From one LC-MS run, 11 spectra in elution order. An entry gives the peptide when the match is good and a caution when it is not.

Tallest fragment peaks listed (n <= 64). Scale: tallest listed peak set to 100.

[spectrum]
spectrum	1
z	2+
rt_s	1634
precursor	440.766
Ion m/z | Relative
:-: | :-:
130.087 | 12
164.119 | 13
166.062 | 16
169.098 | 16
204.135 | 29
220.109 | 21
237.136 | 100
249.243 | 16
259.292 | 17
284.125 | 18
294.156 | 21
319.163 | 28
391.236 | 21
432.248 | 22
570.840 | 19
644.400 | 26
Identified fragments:
m/z 319.163: y2
m/z 432.248: y3
m/z 644.400: y5
m/z 391.236: y6^2+
m/z 237.136: b2
m/z 130.087: y1-NH3
Best candidate: VHIVID[Carbamidomethyl]K [55%]; or VHIVIDK[Carbamidomethyl] [20%]
The doubt is over which residue is modified.
Precursor neutral mass: 879.517 Da

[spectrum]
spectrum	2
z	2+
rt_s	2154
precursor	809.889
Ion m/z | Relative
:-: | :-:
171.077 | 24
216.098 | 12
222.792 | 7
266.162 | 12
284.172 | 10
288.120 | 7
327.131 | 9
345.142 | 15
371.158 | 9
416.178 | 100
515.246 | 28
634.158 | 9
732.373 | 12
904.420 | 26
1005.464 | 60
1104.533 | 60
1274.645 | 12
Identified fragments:
m/z 284.172: y2
m/z 732.373: y6
m/z 904.420: y8
m/z 1005.464: y9
m/z 1104.533: y10
m/z 1274.645: y12
m/z 216.098: b2
m/z 345.142: b3
m/z 416.178: b4
m/z 515.246: b5
m/z 266.162: y2-H2O
m/z 327.131: b3-H2O
m/z 288.120: SEA internal
Best candidate: [Carbamidomethyl]-ASEAVVTGDYDAVHK [70%]
Precursor neutral mass: 1617.763 Da

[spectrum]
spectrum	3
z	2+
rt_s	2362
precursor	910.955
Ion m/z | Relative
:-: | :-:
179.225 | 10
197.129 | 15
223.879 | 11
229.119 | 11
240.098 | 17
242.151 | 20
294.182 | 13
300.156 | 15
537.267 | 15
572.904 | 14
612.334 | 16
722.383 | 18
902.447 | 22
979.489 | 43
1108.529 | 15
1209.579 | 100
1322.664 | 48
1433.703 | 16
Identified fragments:
m/z 294.182: y2
m/z 537.267: y4
m/z 722.383: y5
m/z 979.489: y7
m/z 1108.529: y8
m/z 1209.579: y9
m/z 1322.664: y10
m/z 242.151: b3
m/z 612.334: b6
m/z 1433.703: y11-NH3
m/z 902.447: precursor-NH3^2+
m/z 229.119: VE internal
m/z 300.156: AVE internal
Best candidate: AAVEQLTEEQK[Carbamidomethyl]NEFK [65%]; or AAVEQLTEE[Carbamidomethyl]QKNEFK [5%]
The doubt is over which residue is modified.
Precursor neutral mass: 1819.895 Da

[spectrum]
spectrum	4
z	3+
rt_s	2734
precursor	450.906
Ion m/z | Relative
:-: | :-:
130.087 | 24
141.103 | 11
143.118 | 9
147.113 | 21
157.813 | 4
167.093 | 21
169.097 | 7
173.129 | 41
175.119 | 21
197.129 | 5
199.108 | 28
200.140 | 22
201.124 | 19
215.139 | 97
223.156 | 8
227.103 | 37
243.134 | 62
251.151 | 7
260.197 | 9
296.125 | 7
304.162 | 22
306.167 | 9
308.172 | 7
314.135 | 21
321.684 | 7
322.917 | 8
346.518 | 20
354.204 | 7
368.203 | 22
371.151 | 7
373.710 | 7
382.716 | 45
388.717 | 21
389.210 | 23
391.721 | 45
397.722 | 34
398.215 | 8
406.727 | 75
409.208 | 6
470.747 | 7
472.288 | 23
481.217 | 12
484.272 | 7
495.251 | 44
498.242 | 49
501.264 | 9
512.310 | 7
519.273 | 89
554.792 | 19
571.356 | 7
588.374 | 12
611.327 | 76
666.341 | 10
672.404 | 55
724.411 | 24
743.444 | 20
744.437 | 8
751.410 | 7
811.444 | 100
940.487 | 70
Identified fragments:
m/z 175.119: y1
m/z 304.162: y2
m/z 498.242: y3
m/z 611.327: y4
m/z 306.167: y4^2+
m/z 724.411: y5
m/z 811.444: y6
m/z 940.487: y7
m/z 470.747: y7^2+
m/z 519.273: y8^2+
m/z 346.518: y8^3+
m/z 554.792: y9^2+
m/z 243.134: b2
m/z 481.217: y3-NH3
m/z 215.139: a2
m/z 141.103: AP-CO internal
m/z 169.097: AP internal
m/z 173.129: SI-CO internal
m/z 199.108: PE-CO internal
m/z 201.124: SI internal
m/z 227.103: PE internal
m/z 296.125: PES-H2O internal
m/z 308.172: LH[Carbamidomethyl] internal
m/z 314.135: PES internal
Best candidate: LEAPESILH[Carbamidomethyl]ER [75%]
Precursor neutral mass: 1349.696 Da

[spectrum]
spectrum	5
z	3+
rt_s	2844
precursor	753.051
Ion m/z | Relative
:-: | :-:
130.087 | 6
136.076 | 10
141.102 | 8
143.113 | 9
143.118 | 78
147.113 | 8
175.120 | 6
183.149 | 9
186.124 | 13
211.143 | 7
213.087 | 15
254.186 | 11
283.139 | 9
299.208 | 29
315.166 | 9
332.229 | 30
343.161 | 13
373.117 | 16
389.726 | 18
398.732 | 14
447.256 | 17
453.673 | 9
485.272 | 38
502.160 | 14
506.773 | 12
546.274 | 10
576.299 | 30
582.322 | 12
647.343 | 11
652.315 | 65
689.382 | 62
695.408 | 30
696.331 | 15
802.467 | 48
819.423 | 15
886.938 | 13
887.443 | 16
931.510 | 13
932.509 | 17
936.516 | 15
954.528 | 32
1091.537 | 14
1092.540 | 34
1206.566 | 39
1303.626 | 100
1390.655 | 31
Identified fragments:
m/z 147.113: y1
m/z 332.229: y3
m/z 447.256: y4
m/z 576.299: y5
m/z 689.382: y6
m/z 802.467: y7
m/z 931.510: y8
m/z 1091.537: y9
m/z 546.274: y9^2+
m/z 1206.566: y10
m/z 1303.626: y11
m/z 652.315: y11^2+
m/z 1390.655: y12
m/z 886.938: y16^2+
m/z 299.208: b2
m/z 485.272: b4
m/z 582.322: b5
m/z 695.408: b6
m/z 398.732: b7^2+
m/z 954.528: b9
m/z 130.087: y1-NH3
m/z 141.102: b2-H2O^2+
m/z 389.726: b7-H2O^2+
m/z 936.516: b9-H2O
m/z 143.118: a1
m/z 183.149: PL-CO internal
m/z 186.124: KG internal
m/z 211.143: PL internal
m/z 213.087: PD internal
m/z 315.166: KGE internal
m/z 373.117: PDC[Carbamidomethyl] internal
m/z 502.160: PDC[Carbamidomethyl]E internal
m/z 887.443: y16^2+ isotope
Best candidate: [Carbamidomethyl]-LKGEPLTASPDC[Carbamidomethyl]EIIEDGKK [70%]
Precursor neutral mass: 2256.131 Da

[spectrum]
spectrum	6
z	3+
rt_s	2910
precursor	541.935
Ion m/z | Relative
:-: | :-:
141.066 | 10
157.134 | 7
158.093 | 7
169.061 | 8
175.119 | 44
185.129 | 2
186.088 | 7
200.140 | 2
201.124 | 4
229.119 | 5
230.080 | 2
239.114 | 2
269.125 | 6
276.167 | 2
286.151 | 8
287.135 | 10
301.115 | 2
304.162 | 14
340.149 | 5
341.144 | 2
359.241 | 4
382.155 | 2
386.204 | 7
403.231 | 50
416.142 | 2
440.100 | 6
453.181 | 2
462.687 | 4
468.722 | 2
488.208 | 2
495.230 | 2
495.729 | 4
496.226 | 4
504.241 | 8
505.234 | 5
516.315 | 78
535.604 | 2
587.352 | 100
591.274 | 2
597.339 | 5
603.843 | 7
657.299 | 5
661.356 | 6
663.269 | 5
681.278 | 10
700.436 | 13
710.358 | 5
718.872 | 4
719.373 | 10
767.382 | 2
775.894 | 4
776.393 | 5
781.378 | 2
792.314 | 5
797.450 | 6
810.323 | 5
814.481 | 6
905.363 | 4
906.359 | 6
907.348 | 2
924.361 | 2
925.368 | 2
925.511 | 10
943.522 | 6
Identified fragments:
m/z 175.119: y1
m/z 304.162: y2
m/z 403.231: y3
m/z 516.315: y4
m/z 587.352: y5
m/z 700.436: y6
m/z 814.481: y7
m/z 943.522: y8
m/z 186.088: b2
m/z 301.115: b3
m/z 440.100: b4
m/z 681.278: b6
m/z 341.144: b6^2+
m/z 810.323: b7
m/z 924.361: b8
m/z 462.687: b8^2+
m/z 286.151: y2-H2O
m/z 287.135: y2-NH3
m/z 386.204: y3-NH3
m/z 797.450: y7-NH3
m/z 925.511: y8-H2O
m/z 169.061: b2-NH3
m/z 663.269: b6-H2O
m/z 792.314: b7-H2O
m/z 906.359: b8-H2O
m/z 158.093: a2
m/z 157.134: IA-CO internal
m/z 185.129: IA internal
m/z 201.124: VE-CO internal
m/z 229.119: VE internal
m/z 925.368: b8 isotope
Best candidate: ANDDLKENIAIVER plus an aluminium ion in place of three protons (+23.958 Da), site not determined [90%]
Precursor neutral mass: 1622.783 Da

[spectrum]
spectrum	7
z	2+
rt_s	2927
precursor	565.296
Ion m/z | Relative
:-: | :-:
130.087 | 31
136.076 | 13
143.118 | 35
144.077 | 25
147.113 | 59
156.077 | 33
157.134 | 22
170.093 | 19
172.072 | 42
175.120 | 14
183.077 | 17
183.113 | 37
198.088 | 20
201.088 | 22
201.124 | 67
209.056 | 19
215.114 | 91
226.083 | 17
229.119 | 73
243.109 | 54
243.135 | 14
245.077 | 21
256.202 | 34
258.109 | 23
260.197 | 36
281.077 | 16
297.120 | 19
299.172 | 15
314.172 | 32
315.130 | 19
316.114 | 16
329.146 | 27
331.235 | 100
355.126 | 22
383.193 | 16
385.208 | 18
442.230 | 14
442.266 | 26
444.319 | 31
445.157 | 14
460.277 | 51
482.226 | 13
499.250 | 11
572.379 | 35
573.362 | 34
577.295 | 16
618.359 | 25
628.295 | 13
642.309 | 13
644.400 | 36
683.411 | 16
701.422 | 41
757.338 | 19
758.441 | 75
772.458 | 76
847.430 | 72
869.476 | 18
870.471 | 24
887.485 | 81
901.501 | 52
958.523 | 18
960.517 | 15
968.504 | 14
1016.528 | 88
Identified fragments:
m/z 147.113: y1
m/z 260.197: y2
m/z 331.235: y3
m/z 460.277: y4
m/z 573.362: y5
m/z 644.400: y6
m/z 758.441: y7
m/z 887.485: y8
m/z 958.523: y9
m/z 172.072: b1
m/z 243.109: b2
m/z 130.087: y1-NH3
m/z 442.266: y4-H2O
m/z 869.476: y8-H2O
m/z 226.083: b2-NH3
m/z 355.126: b3-NH3
m/z 144.077: a1
m/z 215.114: a2
m/z 183.077: AE-H2O internal
m/z 201.088: AE internal
m/z 243.135: IE internal
m/z 297.120: AEN-H2O internal
m/z 299.172: NAI internal
m/z 314.172: AIE internal
m/z 315.130: AEN internal
m/z 385.208: AIEA internal
Best candidate: [Carbamidomethyl]-NAENAIEALK [85%]
Cleavages seen: 9 of 9
Precursor neutral mass: 1128.577 Da
Residues whose order the peaks leave open: none

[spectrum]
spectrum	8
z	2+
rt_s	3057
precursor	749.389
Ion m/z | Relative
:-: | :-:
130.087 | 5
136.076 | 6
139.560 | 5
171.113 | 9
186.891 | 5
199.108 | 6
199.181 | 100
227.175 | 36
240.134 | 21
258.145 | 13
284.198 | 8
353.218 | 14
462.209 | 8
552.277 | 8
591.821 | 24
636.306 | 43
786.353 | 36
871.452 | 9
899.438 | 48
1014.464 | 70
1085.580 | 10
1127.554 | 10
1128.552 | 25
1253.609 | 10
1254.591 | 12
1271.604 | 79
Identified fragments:
m/z 552.277: y4
m/z 786.353: y6
m/z 899.438: y7
m/z 1014.464: y8
m/z 1127.554: y9
m/z 1271.604: y11
m/z 636.306: y11^2+
m/z 227.175: b2
m/z 284.198: b3
m/z 130.087: y1-NH3
m/z 353.218: b4-H2O
m/z 199.181: a2
m/z 171.113: LG internal
m/z 240.134: LGS-H2O internal
m/z 258.145: LGS internal
m/z 462.209: ID[Dehydrated]HN internal
m/z 136.076: immonium Y
Best candidate: LLGSLDID[Dehydrated]HNQYK [85%]
Cleavages seen: 7 of 12
Precursor neutral mass: 1496.763 Da
Residues whose order the peaks leave open: D8-H9, N10-K13

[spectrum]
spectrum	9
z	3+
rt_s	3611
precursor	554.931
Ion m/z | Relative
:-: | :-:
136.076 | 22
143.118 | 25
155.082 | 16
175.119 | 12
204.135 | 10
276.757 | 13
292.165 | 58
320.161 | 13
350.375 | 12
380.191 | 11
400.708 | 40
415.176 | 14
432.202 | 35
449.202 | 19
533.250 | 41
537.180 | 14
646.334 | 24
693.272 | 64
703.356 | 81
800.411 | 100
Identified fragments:
m/z 175.119: y1
m/z 432.202: y3
m/z 533.250: y4
m/z 646.334: y5
m/z 703.356: y6
m/z 800.411: y7
m/z 400.708: y7^2+
m/z 320.161: b2
m/z 449.202: b3
m/z 693.272: b5
m/z 415.176: y3-NH3
m/z 292.165: a2
m/z 155.082: PG internal
m/z 537.180: YEED internal
m/z 136.076: immonium Y
Best candidate: [Carbamidomethyl]-VYEEDAVPGLTPC[Carbamidomethyl]R [75%]
Precursor neutral mass: 1661.771 Da

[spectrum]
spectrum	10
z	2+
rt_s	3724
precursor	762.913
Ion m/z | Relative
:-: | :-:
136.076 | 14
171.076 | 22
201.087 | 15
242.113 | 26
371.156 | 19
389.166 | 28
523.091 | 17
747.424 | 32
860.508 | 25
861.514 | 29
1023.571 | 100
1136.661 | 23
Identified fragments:
m/z 747.424: y6
m/z 860.508: y7
m/z 1023.571: y8
m/z 1136.661: y9
m/z 389.166: b4
m/z 171.076: b2-H2O
m/z 242.113: b3-H2O
m/z 371.156: b4-H2O
m/z 201.087: AE internal
m/z 136.076: immonium Y
Best candidate: STAELYLTTK[Formyl]EIK [25%]; or STAELYLTTKEIK[Formyl] [5%]
The doubt is over which residue is modified.
Precursor neutral mass: 1523.811 Da

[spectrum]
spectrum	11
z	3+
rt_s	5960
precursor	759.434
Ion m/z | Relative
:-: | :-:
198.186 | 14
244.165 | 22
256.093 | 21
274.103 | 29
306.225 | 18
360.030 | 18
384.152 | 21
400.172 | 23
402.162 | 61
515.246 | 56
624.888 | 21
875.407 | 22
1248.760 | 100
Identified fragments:
m/z 244.165: y2
m/z 1248.760: y11
m/z 624.888: y11^2+
m/z 274.103: b3
m/z 402.162: b4
m/z 515.246: b5
m/z 256.093: b3-H2O
m/z 384.152: b4-H2O
Best candidate: [Formyl]-SSAQLVVSDIPVVLTRPLEPK [40%]
Precursor neutral mass: 2275.280 Da

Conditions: The sample analysed here came from Mus musculus. Laser microdissection of type I and II soleus fiber sarcoplasm; formic acid lysis, reduction/alkylation, tryptic digestion; ~200 ng peptides on UltiMate 3000 nano LC coupled to Q Exactive, label-free DDA; Mascot search, spectral counting. The sample: material: soleus muscle fiber sarcoplasm, laser-microdissected; extract: tryptic digest. Proteolysis: trypsin. Instrument | Q Exactive.